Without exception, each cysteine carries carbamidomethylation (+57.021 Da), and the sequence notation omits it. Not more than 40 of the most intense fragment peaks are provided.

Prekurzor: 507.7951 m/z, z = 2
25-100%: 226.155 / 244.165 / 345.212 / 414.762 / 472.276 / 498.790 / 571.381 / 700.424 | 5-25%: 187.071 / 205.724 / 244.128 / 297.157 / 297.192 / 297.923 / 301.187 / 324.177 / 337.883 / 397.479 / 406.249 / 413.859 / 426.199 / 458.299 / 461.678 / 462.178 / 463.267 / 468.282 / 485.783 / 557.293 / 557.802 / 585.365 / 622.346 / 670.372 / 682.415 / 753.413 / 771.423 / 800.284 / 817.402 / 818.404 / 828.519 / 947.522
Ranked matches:
- ADKELLTPK	99%
Mods: none
Molecular formula: C45H79N11O15
Error: -0.1 ppm
Explained intensity: 70%
Cleavage: one end was not made by the enzyme
Annotation: 244.165 = y2, 345.212 = y3, 458.299 = y4, 571.381 = y5, 700.424 = y6, 828.519 = y7, 414.762 = y7++, 472.276 = y8++, 187.071 = b2, 557.293 = b5, 670.372 = b6, 771.423 = b7, 226.155 = y2-H2O, 682.415 = y6-H2O, 406.249 = y7-NH3++, 463.267 = y8-H2O++, 297.157 = b3-H2O, 426.199 = b4-H2O, 753.413 = b7-H2O, 498.790 = prec-H2O++, 244.128 = int DK

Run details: The biological material was derived from Thermochaetoides thermophila. Conditions of this sample: material: purified mitochondrial complex I. Proteins were proteolysed with trypsin. Spectra were recorded on Orbitrap Fusion Lumos using HCD fragmentation.